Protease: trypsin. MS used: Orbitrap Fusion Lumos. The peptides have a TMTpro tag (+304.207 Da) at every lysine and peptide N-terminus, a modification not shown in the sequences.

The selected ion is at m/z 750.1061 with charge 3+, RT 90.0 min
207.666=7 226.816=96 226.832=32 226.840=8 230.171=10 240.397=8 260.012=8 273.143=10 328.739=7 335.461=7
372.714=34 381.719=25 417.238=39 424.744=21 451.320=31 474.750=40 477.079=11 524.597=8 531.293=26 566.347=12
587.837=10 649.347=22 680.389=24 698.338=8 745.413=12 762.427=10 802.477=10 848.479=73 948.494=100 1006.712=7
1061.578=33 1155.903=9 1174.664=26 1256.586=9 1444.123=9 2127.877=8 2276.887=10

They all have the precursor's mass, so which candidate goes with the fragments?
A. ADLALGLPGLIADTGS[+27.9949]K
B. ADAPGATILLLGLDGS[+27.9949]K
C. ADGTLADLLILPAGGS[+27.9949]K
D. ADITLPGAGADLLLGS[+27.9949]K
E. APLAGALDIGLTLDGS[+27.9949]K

Best fit: C
Ion matches (b and y): 2 for A, 2 for B, 10 for C, 2 for D and 2 for E.

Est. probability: 90%
Ion assignments: y6(2+) 424.744 | y1 451.320 | y2 566.347 | b4 649.347 | y4 680.389 | b5 762.427 | y6 848.479 | b7 948.494 | b8 1061.578 | b9 1174.664